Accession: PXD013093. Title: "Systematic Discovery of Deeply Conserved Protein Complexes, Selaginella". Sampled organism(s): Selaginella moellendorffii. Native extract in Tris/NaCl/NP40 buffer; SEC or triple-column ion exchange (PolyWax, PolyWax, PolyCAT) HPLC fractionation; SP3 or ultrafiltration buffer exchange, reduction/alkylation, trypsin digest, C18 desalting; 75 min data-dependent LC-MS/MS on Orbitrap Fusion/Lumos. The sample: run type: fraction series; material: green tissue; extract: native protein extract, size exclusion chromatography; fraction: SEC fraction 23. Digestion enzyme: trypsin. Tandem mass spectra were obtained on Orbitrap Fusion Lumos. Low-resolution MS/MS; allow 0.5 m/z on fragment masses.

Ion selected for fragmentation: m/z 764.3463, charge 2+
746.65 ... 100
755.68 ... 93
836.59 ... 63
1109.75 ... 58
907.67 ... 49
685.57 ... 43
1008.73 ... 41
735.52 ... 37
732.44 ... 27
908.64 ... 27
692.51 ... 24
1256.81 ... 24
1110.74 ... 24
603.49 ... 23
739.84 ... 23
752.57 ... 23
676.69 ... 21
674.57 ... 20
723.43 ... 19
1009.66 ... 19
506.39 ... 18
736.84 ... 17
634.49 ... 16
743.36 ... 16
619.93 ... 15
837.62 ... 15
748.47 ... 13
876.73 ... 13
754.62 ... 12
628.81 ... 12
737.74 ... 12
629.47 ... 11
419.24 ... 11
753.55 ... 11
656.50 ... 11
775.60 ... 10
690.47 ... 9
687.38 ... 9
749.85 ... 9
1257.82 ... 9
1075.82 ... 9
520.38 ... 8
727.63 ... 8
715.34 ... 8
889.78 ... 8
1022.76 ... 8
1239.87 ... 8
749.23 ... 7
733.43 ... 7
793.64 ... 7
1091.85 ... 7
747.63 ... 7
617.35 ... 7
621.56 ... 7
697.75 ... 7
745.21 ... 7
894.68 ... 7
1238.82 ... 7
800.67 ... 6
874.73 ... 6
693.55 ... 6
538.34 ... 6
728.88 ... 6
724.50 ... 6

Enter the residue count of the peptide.
14 amino acid residues.

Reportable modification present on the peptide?
Affirmative: oxidation on M4.

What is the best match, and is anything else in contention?
SAIM(ox)TTATTQDDEK [0.99]

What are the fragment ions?
506.39 -> y4, 520.38 -> b5, 603.49 -> b6-H2O, 617.35 -> y5-NH3, 621.56 -> b6, 634.49 -> y5, 674.57 -> b7-H2O, 685.57 -> y12++, 692.51 -> b7, 693.55 -> b7 iso1, 735.52 -> y6, 755.68 -> p-H2O++, 775.60 -> b8-H2O, 793.64 -> b8, 836.59 -> y7, 837.62 -> y7 iso1, 894.68 -> b9, 907.67 -> y8, 908.64 -> y8 iso1, 1008.73 -> y9, 1009.66 -> y9 iso1, 1022.76 -> b10, 1109.75 -> y10, 1110.74 -> y10 iso1, 1238.82 -> y11-H2O, 1256.81 -> y11, 1257.82 -> y11 iso1

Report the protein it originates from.
Peptidase S8/S53 domain-containing protein (SELMODRAFT_187138, D8TBN0), residues 603 to 616.